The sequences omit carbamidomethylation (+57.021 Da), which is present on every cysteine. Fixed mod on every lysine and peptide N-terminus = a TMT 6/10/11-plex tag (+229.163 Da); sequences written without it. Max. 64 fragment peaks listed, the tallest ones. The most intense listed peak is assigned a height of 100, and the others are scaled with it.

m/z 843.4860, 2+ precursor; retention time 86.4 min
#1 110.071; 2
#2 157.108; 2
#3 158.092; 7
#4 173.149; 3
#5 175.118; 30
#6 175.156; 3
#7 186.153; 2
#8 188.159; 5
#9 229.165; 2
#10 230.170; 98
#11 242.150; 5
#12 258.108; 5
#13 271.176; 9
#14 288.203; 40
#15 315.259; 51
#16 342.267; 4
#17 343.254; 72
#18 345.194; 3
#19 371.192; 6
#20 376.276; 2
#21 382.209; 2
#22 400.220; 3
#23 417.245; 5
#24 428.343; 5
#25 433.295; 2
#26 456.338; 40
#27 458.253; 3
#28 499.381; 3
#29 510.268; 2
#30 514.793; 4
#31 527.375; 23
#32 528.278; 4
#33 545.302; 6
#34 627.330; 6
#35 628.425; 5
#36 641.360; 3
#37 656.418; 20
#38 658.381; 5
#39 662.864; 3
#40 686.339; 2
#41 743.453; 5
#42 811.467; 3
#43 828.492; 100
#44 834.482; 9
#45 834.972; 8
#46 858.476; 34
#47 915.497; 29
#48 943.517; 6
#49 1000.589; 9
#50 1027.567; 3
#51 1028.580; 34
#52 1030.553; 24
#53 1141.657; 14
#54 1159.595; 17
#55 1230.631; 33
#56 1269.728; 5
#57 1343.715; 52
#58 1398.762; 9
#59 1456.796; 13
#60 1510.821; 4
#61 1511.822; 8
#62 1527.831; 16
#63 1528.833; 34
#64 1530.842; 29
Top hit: ILAESDGLLQELR
Certainty: 99%
Modifications: only the fixed ones | Calculated mass: 1684.9562 Da | Matched intensity: 84% | Bond coverage: 12 of 12 | Organism: Mus musculus | Observed mass: 1684.957 Da
Assigned peaks: 157.108 is y1-H2O+ | 158.092 is y1-NH3+ | 175.118 is y1+ | 230.170 is cleaved tag | 242.150 is int. LQ | 258.108 is int. QE | 271.176 is y2-NH3+ | 288.203 is y2+ | 315.259 is a1+ | 343.254 is b1+ | 371.192 is int. LQE | 400.220 is y3-NH3+ | 417.245 is y3+ | 428.343 is a2+ | 456.338 is b2+ | 499.381 is a3+ | 527.375 is b3+ | 528.278 is y4-NH3+ | 545.302 is y4+ | 628.425 is a4+ | 641.360 is y5-NH3+ | 656.418 is b4+ | 743.453 is b5+ | 811.467 is y7-NH3+ | 828.492 is y7+ | 834.482 is parent-H2O++ | 834.972 is parent-NH3++ | 858.476 is b6+ | 915.497 is b7+ | 943.517 is y8+ | 1000.589 is a8+ | 1028.580 is b8+ | 1030.553 is y9+ | 1141.657 is b9+ | 1159.595 is y10+ | 1230.631 is y11+ | 1269.728 is b10+ | 1343.715 is y12+ | 1398.762 is b11+

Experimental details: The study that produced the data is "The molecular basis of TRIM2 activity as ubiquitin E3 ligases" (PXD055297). Species in the dataset: Homo sapiens and Mus musculus. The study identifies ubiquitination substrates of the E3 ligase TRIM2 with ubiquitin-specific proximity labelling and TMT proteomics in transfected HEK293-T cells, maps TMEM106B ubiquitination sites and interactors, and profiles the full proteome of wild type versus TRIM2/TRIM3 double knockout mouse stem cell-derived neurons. The protease used was trypsin. The fragmentation method was HCD.